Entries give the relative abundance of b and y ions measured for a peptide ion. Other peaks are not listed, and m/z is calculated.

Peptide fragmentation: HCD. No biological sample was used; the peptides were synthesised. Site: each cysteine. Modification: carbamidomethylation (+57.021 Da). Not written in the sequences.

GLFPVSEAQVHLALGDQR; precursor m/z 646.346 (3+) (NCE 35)
mz 303.178, relInt 100, label y2
mz 712.368, relInt 56, label y13²⁺
mz 810.429, relInt 37, label y15²⁺
mz 659.347, relInt 32, label y6
mz 909.490, relInt 27, label y8
mz 772.431, relInt 21, label y7
mz 761.902, relInt 19, label y14²⁺
mz 171.113, relInt 15, label b2
mz 475.226, relInt 14, label y4
mz 175.119, relInt 13, label y1
mz 604.331, relInt 13, label y11²⁺
mz 588.310, relInt 12, label y5
mz 1008.559, relInt 10, label y9
mz 455.249, relInt 9, label y8²⁺
mz 318.181, relInt 6, label b3
mz 668.852, relInt 6, label y12²⁺
mz 1136.617, relInt 5, label y10
mz 1207.654, relInt 5, label y11
mz 883.963, relInt 4, label y16²⁺
mz 1423.729, relInt 4, label y13
mz 418.204, relInt 3, label y3
mz 801.414, relInt 3, label b8
mz 504.783, relInt 2, label y9²⁺
mz 568.812, relInt 2, label y10²⁺
mz 1336.697, relInt 1, label y12

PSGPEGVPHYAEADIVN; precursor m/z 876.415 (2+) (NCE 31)
mz 704.312, relInt 100, label b14²⁺
mz 624.299, relInt 27, label b7
mz 232.129, relInt 15, label y2
mz 133.061, relInt 14, label y1
mz 760.854, relInt 13, label b15²⁺
mz 611.280, relInt 9, label b12²⁺
mz 185.092, relInt 8, label b2
mz 1407.618, relInt 8, label b14
mz 468.209, relInt 7, label b5
mz 1128.532, relInt 7, label y10
mz 242.114, relInt 6, label b3
mz 646.799, relInt 6, label b13²⁺
mz 858.410, relInt 6, label b9
mz 1520.702, relInt 6, label b15
mz 546.759, relInt 5, label b11²⁺
mz 1092.511, relInt 5, label b11
mz 511.241, relInt 4, label b10²⁺
mz 525.230, relInt 4, label b6
mz 1021.474, relInt 4, label b10
mz 429.709, relInt 3, label b9²⁺
mz 810.389, relInt 3, label b16²⁺
mz 345.213, relInt 2, label y3
mz 1292.591, relInt 2, label b13

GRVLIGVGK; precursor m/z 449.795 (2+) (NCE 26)
mz 695.456, relInt 100, label b7
mz 204.134, relInt 93, label y2
mz 752.478, relInt 55, label b8
mz 596.388, relInt 54, label b6
mz 147.113, relInt 29, label y1
mz 539.366, relInt 27, label b5
mz 360.224, relInt 25, label y4
mz 426.282, relInt 10, label b4
mz 685.461, relInt 10, label y7
mz 303.203, relInt 9, label y3
mz 473.308, relInt 8, label y5
mz 586.392, relInt 6, label y6
mz 214.130, relInt 4, label b2
mz 298.698, relInt 3, label b6²⁺
mz 313.198, relInt 2, label b3
mz 348.232, relInt 2, label b7²⁺
mz 376.742, relInt 2, label b8²⁺